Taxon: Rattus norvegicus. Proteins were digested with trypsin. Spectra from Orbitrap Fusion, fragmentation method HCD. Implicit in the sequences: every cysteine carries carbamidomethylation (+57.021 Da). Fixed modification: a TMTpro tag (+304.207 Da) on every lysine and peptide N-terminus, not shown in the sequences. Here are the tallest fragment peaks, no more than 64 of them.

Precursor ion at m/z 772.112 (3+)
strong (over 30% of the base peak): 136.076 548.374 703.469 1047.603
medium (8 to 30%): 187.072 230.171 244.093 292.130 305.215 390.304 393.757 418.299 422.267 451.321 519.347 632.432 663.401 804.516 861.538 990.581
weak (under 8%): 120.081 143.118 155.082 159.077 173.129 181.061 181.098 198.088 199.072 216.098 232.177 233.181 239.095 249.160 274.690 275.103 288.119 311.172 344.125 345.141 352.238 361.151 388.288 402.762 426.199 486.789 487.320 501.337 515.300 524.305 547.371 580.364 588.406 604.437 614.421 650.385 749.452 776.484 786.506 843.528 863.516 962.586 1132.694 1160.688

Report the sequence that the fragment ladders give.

Converting the precursor at m/z 772.112 (3+) to neutral mass gives 2313.314 Da.

Reading from the C-terminal end, the y series starts at water plus a proton (19.018):
y1 451.321: +432.303 = K(+304.21)
y2 548.374: +97.053 = P
y3 663.401: +115.027 = D
y4 776.484: +113.083 = L/I
y5 863.516: +87.032 = S
Last y ion to MH+: 1450.81 = a stretch that the mass alone does not identify

b-ion ladder, read starting at the N-terminus, from a single proton (1.007):
b1 418.299: +417.292 = L/I with the terminal +304.21
b2 519.347: +101.048 = T
b3 632.432: +113.085 = L/I
b4 703.469: +71.037 = A
b5 804.516: +101.047 = T
b6 861.538: +57.022 = G
b7 990.581: +129.043 = E
b8 1047.603: +57.022 = G
b9 1160.688: +113.085 = L/I

From b 1160.688, y 863.516 and the neutral mass: 291.12 = possibly Q + Y (order not shown)

Sequence with mass gaps: LTLATGEGL[291.12]SLDPK. Read L as L or I.

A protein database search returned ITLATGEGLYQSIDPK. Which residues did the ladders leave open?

291.12 = YQ (calculated 291.122)
Its calculated mass is 2313.308 Da, and the precursor gives 2313.314.

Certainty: 99%
Explained peaks: [(136.076, "immonium Y"), (159.077, "internal-TG"), (187.072, "internal-GE"), (198.088, "internal-QS-H2O"), (216.098, "internal-QS"), (244.093, "internal-GEG"), (274.690, "y(2)^2"), (288.119, "internal-TGE"), (292.130, "internal-YQ"), (305.215, "cleaved tag"), (345.141, "internal-TGEG"), (390.304, "a(1)"), (418.299, "b(1)"), (451.321, "y(1)"), (501.337, "b(2)-H2O"), (519.347, "b(2)"), (548.374, "y(2)"), (604.437, "a(3)"), (614.421, "b(3)-H2O"), (632.432, "b(3)"), (663.401, "y(3)"), (703.469, "b(4)"), (776.484, "y(4)"), (786.506, "b(5)-H2O"), (804.516, "b(5)"), (843.528, "b(6)-H2O"), (861.538, "b(6)"), (863.516, "y(5)"), (962.586, "a(7)"), (990.581, "b(7)"), (1047.603, "b(8)"), (1132.694, "a(9)"), (1160.688, "b(9)")]